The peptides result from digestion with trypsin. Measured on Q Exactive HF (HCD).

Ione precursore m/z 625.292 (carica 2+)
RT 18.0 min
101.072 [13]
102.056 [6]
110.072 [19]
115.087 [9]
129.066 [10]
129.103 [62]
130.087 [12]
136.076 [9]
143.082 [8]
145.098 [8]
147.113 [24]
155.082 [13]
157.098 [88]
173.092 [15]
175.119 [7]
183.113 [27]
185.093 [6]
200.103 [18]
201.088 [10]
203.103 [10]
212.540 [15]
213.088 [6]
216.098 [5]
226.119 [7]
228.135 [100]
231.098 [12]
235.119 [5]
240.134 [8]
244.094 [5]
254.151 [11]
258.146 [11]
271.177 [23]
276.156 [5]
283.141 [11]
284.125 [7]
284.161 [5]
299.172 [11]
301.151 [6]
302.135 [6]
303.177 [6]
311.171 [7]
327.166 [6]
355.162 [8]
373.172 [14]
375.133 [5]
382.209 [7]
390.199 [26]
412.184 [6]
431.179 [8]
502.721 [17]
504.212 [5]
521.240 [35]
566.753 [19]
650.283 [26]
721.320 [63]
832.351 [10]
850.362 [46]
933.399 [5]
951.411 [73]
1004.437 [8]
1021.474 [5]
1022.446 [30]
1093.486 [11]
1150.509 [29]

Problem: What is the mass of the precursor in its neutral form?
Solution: Mass (neutral) 1248.569 Da, computed as (m/z − 1.00728) × 2.

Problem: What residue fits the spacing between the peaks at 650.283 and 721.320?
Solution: Peak-to-peak difference 71.037; matches alanine (A), residue mass 71.037.

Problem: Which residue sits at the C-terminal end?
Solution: The residue is lysine (K).

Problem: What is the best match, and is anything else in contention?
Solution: VGAATEAEMNEK
How sure: 0.99

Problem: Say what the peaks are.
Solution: 147.113 is y1 | 276.156 is y2 | 390.199 is y3 | 521.240 is y4 | 650.283 is y5 | 721.320 is y6 | 850.362 is y7 | 951.411 is y8 | 1022.446 is y9 | 1093.486 is y10 | 1150.509 is y11 | 157.098 is b2 | 228.135 is b3 | 299.172 is b4 | 130.087 is y1-NH3 | 258.146 is y2-H2O | 373.172 is y3-NH3 | 504.212 is y4-NH3 | 832.351 is y7-H2O | 933.399 is y8-H2O | 1004.437 is y9-H2O | 502.721 is y9-H2O^2+ | 566.753 is y11-H2O^2+ | 382.209 is b5-H2O | 129.103 is a2 | 271.177 is a4 | 101.072 is internal GA-CO | 115.087 is internal AA-CO | 129.066 is internal GA | 143.082 is internal AA | 145.098 is internal AT-CO | 155.082 is internal AT-H2O | 173.092 is internal AT | 200.103 is internal GAA | 201.088 is internal EA | 203.103 is internal TE-CO | 213.088 is internal TE-H2O | 216.098 is internal NE-CO | 231.098 is internal TE | 244.094 is internal NE | 284.125 is internal ATE-H2O | 301.151 is internal GAAT | 302.135 is internal ATE | 375.133 is internal EMN | 431.179 is internal TEAE | 102.056 is Imm-E